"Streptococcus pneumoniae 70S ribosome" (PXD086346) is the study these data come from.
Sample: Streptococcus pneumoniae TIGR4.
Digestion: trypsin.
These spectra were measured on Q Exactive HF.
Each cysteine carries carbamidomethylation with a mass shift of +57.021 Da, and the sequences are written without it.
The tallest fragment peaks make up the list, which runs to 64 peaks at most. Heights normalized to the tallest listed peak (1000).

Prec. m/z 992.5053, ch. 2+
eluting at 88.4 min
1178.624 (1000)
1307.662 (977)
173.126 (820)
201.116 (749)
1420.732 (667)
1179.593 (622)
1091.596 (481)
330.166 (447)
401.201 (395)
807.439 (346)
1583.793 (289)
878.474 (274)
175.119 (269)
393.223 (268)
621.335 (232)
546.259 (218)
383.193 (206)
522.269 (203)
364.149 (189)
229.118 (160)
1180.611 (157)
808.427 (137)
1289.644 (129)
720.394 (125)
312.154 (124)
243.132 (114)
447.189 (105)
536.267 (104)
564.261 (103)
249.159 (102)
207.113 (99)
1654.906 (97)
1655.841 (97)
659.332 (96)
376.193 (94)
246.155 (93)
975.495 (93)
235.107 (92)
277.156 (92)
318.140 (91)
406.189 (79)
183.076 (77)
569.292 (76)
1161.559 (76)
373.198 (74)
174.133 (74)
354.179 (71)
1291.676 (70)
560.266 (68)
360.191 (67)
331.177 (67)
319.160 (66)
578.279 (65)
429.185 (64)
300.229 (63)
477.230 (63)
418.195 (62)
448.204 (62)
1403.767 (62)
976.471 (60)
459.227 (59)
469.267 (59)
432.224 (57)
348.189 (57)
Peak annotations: {"a2": 173.126, "y1": 175.119, "int. AY-CO": 207.113, "int. VE": 229.118, "int. AY": 235.107, "int. LE": 243.132, "y2": 246.155, "int. YL-CO": 249.159, "int. YL": 277.156, "b3-H2O": 312.154, "b3": 330.166, "int. AYL": 348.189, "int. EAY": 364.149, "y3-NH3": 376.193, "b4-H2O": 383.193, "y3": 393.223, "b4": 401.201, "y4": 522.269, "b5-H2O": 546.259, "b5": 564.261, "y5": 621.335, "b6-H2O": 659.332, "y6": 720.394, "y7": 807.439, "y8": 878.474, "y9-NH3": 975.495, "y10": 1091.596, "y11": 1178.624, "y12-H2O": 1289.644, "y12": 1307.662, "y13": 1420.732, "y14": 1583.793}
Peptide: TVEAYLESVNASVVEFAR (prob. 0.99)
PTMs: none
Calculated monoisotopic mass: 1982.9949 Da
Error: +0.6 ppm
Matched intensity: 71%
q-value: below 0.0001
Measured neutral mass: 1982.996 Da
Stretches of unproven order: T1-E3, V9-N10